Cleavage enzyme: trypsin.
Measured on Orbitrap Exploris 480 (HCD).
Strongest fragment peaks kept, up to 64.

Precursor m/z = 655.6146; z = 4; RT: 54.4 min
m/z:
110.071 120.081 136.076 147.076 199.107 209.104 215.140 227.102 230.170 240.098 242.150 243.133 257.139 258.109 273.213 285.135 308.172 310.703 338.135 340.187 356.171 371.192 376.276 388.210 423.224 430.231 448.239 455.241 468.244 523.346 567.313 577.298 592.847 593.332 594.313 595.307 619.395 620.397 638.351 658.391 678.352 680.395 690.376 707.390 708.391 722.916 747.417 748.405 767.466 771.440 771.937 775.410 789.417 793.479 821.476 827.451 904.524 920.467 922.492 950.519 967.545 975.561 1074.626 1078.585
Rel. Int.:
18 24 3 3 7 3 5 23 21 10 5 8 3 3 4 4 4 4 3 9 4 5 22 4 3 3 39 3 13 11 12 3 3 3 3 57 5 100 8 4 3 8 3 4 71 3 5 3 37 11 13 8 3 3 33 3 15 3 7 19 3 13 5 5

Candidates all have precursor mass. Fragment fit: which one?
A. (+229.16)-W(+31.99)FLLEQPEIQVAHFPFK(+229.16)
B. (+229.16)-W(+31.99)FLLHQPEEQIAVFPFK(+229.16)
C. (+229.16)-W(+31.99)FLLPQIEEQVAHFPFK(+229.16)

Option A. Series b and y, matched ions: 17 for A, 9 for B and 12 for C.

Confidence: high
Explained peaks: 376.276: y1, 523.346: y2, 620.397: y3, 310.703: y3^2, 767.466: y4, 904.524: y5, 975.561: y6, 1074.626: y7, 658.391: y9^2, 722.916: y10^2, 771.440: y11^2, 448.239: b1, 595.307: b2, 708.391: b3, 821.476: b4, 950.519: b5, 1078.585: b6, 593.332: y8-NH3^2, 577.298: b2-H2O, 690.376: b3-H2O, 567.313: a2, 680.395: a3, 793.479: a4, 199.107: PE-CO internal, 209.104: AH internal, 215.140: LE-CO internal, 227.102: PE internal, 240.098: EQ-H2O internal, 242.150: IQ internal, 243.133: LE internal, 257.139: HF-CO internal, 258.109: EQ internal, 285.135: HF internal, 308.172: VAH internal, 340.187: PEI internal, 356.171: AHF internal, 371.192: LEQ internal, 455.241: VAHF internal, 468.244: LEQP internal, 638.351: PEIQVA internal, 110.071: Imm-H, 120.081: Imm-F, 230.170: cleaved tag, 771.937: y11^2 13C